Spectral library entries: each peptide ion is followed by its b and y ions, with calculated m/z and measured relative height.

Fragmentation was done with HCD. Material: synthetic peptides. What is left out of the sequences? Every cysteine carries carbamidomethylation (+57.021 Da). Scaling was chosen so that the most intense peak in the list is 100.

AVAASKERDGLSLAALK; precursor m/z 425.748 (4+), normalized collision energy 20
147.113/5 [y1]
171.113/11 [b2]
201.639/5 [y4²⁺]
242.150/4 [b3]
260.197/5 [y2]
301.697/1 [y6²⁺]
313.187/1 [b4]
331.234/10 [y3]
395.879/2 [b12³⁺]
402.271/25 [y4]
463.268/1 [y13³⁺]
464.746/1 [b9²⁺]
486.947/5 [y14³⁺]
510.626/100 [y15³⁺]
515.355/4 [y5]
543.649/20 [y16³⁺]
549.799/6 [b11²⁺]
586.835/1 [y11²⁺]
593.315/26 [b12²⁺]
602.387/2 [y6]
649.857/8 [b13²⁺]
685.375/1 [b14²⁺]
694.399/2 [y13²⁺]

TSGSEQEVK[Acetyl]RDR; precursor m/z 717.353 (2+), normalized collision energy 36
175.119/100 [y1]
189.087/28 [b2]
246.108/4 [b3]
290.146/17 [y2]
333.140/10 [b4]
422.735/6 [y6²⁺]
446.247/2 [y3]
462.183/7 [b5]
486.765/50 [y7²⁺]
551.286/8 [y8²⁺]
590.242/3 [b6]
594.802/9 [y9²⁺]
616.353/3 [y4]
623.313/26 [y10²⁺]
666.829/29 [y11²⁺]
715.421/11 [y5]
719.284/6 [b7]
844.464/3 [y6]
1101.565/2 [y8]
1144.559/7 [b10]
1259.586/57 [b11]

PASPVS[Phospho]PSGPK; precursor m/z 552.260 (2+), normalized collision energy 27
147.113/5 [y1]
169.097/84 [b2]
244.166/7 [y2]
256.129/100 [b3]
301.187/10 [y3]
353.182/3 [b4]
424.699/47 [y8²⁺]
452.250/7 [b5]
468.215/50 [y9²⁺]
485.272/49 [y5]
652.270/13 [y6]
848.391/93 [y8]
935.423/75 [y9]
1006.461/37 [y10]

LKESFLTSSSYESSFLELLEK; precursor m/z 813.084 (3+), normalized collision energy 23
147.113/10 [y1]
242.186/6 [b2]
276.155/19 [y2]
371.229/3 [b3]
389.239/21 [y3]
446.263/7 [y7²⁺]
453.750/3 [b8²⁺]
458.261/4 [b4]
489.779/4 [y8²⁺]
497.266/4 [b9²⁺]
502.324/22 [y4]
533.295/10 [y9²⁺]
540.782/3 [b10²⁺]
597.816/4 [y10²⁺]
605.329/13 [b5]
622.314/11 [b11²⁺]
631.366/42 [y5]
679.348/8 [y11²⁺]
686.835/37 [b12²⁺]
718.413/22 [b6]
722.864/4 [y12²⁺]
730.351/17 [b13²⁺]
744.450/69 [y6]
773.867/9 [b14²⁺]
809.896/7 [y14²⁺]
819.461/21 [b7]
847.401/7 [b15²⁺]
860.420/12 [y15²⁺]
891.519/61 [y7]
903.943/9 [b16²⁺]
906.493/10 [b8]
916.962/9 [y16²⁺]
968.465/10 [b17²⁺]
978.551/51 [y8]
990.496/4 [y17²⁺]
993.525/12 [b9]
1025.007/5 [b18²⁺]
1065.583/100 [y9]
1080.557/24 [b10]
1081.549/11 [b19²⁺]
1146.070/4 [b20²⁺]
1194.625/55 [y10]
1243.620/12 [b11]
1357.689/14 [y11]
1372.663/14 [b12]
1444.721/7 [y12]

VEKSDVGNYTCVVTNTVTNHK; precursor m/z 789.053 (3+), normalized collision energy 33
147.113/10 [y1]
229.118/20 [b2]
284.172/20 [y2]
357.213/3 [b3]
398.215/25 [y3]
407.214/3 [y7²⁺]
444.245/4 [b4]
457.738/11 [y8²⁺]
496.738/10 [b9²⁺]
499.262/42 [y4]
507.272/8 [y9²⁺]
547.262/10 [b10²⁺]
559.272/14 [b5]
598.331/21 [y5]
627.277/12 [b11²⁺]
636.822/3 [y11²⁺]
658.341/19 [b6]
699.378/29 [y6]
715.362/4 [b7]
813.421/38 [y7]
829.405/24 [b8]
854.410/8 [y15²⁺]
914.469/100 [y8]
992.468/9 [b9]
1004.973/3 [y18²⁺]
1013.537/62 [y9]
1069.021/9 [y19²⁺]
1093.516/11 [b10]
1112.606/26 [y10]
1253.547/12 [b11]
1272.636/21 [y11]
1352.615/9 [b12]
1373.684/4 [y12]

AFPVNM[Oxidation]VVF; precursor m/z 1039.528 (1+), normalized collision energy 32
219.113/28 [b2]
265.155/9 [y2]
316.166/25 [b3]
511.258/6 [y4]
529.277/100 [b5]
676.312/44 [b6]
775.381/36 [b7]
821.423/55 [y7]

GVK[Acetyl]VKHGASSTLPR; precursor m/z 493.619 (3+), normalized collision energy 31
157.097/15 [b2]
175.119/3 [y1]
272.172/9 [y2]
287.171/2 [y5²⁺]
327.203/21 [b3]
346.216/2 [b6²⁺]
374.727/5 [b7²⁺]
385.256/6 [y3]
410.245/7 [b8²⁺]
426.271/2 [b4]
453.761/2 [b9²⁺]
463.246/40 [y9²⁺]
486.303/13 [y4]
497.277/1 [b10²⁺]
527.294/21 [y10²⁺]
547.801/1 [b11²⁺]
573.336/21 [y5]
576.828/26 [y11²⁺]
652.870/7 [b13²⁺]
660.367/34 [y6]
661.881/100 [y12²⁺]
731.405/10 [y7]
788.426/31 [y8]
819.484/2 [b8]
925.485/15 [y9]
1053.580/4 [y10]

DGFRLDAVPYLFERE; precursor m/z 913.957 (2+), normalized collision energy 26
304.162/3 [y2]
476.225/2 [b4]
589.309/2 [b5]
704.336/10 [b6]
840.431/5 [b14²⁺]
856.444/100 [y14²⁺]
874.442/4 [b8]
953.473/5 [y7]
1123.578/8 [y9]

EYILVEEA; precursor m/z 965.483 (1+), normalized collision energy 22
219.098/4 [y2]
293.113/8 [b2]
348.140/6 [y3]
406.197/43 [b3]
447.209/14 [y4]
519.281/68 [b4]
560.293/23 [y5]
618.350/100 [b5]
673.377/8 [y6]
747.392/60 [b6]
876.435/57 [b7]